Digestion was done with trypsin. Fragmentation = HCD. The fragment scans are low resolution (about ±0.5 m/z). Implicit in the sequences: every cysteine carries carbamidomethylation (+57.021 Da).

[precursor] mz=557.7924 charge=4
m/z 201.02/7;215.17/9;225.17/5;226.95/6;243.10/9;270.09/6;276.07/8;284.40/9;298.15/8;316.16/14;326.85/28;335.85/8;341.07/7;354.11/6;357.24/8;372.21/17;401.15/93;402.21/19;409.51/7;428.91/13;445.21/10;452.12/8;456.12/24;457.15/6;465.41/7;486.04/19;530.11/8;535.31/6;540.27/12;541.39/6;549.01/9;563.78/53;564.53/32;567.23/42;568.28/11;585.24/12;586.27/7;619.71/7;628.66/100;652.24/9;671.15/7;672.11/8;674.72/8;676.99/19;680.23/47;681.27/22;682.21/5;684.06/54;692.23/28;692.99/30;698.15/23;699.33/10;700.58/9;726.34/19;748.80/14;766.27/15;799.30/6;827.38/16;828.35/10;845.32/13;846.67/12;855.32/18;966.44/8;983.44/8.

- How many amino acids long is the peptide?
  The peptide is 19 residues long.

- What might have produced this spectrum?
  #1 EAIRDIFQEGVNALRDPER (very strong, 98%)

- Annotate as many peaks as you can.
  401.15 y3 +PER, 672.11 y5 +RD, 428.91 y7^2 +AL, 535.31 y9^2 +VN, 357.24 y9^3, 563.78 y10^2 +G, 628.66 y11^2 +E, 692.23 y12^2 +Q, 766.27 y13^2 +F, 700.58 y18^3, 201.02 b2 +EA, 585.24 b5 +IRD, 698.15 b6 +I, 845.32 b7 +F, 452.12 b4-18, 567.23 b5-18, 680.23 b6-18, 827.38 b7-18, 402.21 y3 13C, 568.28 b5-18 13C, 699.33 b6 13C

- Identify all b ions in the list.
  b2, b5, b6 and b7.